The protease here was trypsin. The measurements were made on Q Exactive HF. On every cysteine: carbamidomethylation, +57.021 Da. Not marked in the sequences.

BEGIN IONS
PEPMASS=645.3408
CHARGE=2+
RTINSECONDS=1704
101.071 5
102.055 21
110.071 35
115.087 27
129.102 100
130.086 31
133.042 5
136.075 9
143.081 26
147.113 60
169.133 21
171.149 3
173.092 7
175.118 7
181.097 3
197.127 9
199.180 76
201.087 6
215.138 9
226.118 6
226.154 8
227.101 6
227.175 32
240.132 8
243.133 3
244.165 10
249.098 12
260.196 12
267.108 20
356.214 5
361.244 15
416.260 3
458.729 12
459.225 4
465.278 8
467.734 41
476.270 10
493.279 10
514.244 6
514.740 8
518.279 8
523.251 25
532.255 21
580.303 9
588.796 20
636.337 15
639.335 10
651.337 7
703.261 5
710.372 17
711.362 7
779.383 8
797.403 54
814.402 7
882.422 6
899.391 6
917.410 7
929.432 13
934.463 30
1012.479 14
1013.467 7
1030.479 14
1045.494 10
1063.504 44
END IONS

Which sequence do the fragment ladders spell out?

For precursor m/z 645.3408 and charge 2+: neutral mass 1288.667 Da.

y ladder as read from the C-terminus, with water plus a proton (19.018) as the base:
y1 147.113: +128.095 = K
y2 260.196: +113.083 = L/I
y3 361.244: +101.048 = T
y4 476.270: +115.026 = D
y5 639.335: +163.065 = Y
y6 710.372: +71.037 = A
y7 797.403: +87.031 = S
y8 934.463: +137.060 = H
y9 1063.504: +129.041 = E
MH+ exceeds the last y ion by 226.17, corresponding to a gap consistent with L/I + L/I

Beginning at a proton (1.007), read the b ions from the N-terminus:
b2 227.175: +226.168 = a gap consistent with L/I + L/I
b3 356.214: +129.039 = E
b4 493.279: +137.065 = H
b5 580.303: +87.024 = S
b6 651.337: +71.034 = A
b7 814.402: +163.065 = Y
b8 929.432: +115.030 = D
b9 1030.479: +101.047 = T
The gap from the last b ion to the whole peptide (MH+, less water) is 241.18, which corresponds to a gap consistent with K + L/I

These singly charged ions give only part of the sequence: [226.168]EHSAYDTLK. Leu and Ile weigh the same, so both are written L.

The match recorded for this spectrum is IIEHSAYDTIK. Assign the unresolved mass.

- II: calculated 226.168, observed 226.168
Whole peptide: calculated 1288.666 Da, measured 1288.667.

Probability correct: 99%
Matched peaks: imm E 102.055 | imm H 110.071 | y1-18 129.102 | y1-17 130.086 | imm Y 136.075 | y1 147.113 | internal TI-18 197.127 | a2 199.180 | internal TI 215.138 | b2 227.175 | internal IE 243.133 | internal EH-18 249.098 | y2 260.196 | internal EH 267.108 | b3 356.214 | y3 361.244 | y8-18^2+ 458.729 | y8-17^2+ 459.225 | a4 465.278 | y8^2+ 467.734 | y4 476.270 | b4 493.279 | y9-18^2+ 523.251 | y9^2+ 532.255 | b5 580.303 | y10^2+ 588.796 | prec-18^2+ 636.337 | y5 639.335 | b6 651.337 | y6 710.372 | y7-18 779.383 | y7 797.403 | b7 814.402 | b8 929.432 | y8 934.463 | b9-18 1012.479 | b9 1030.479 | y9-18 1045.494 | y9 1063.504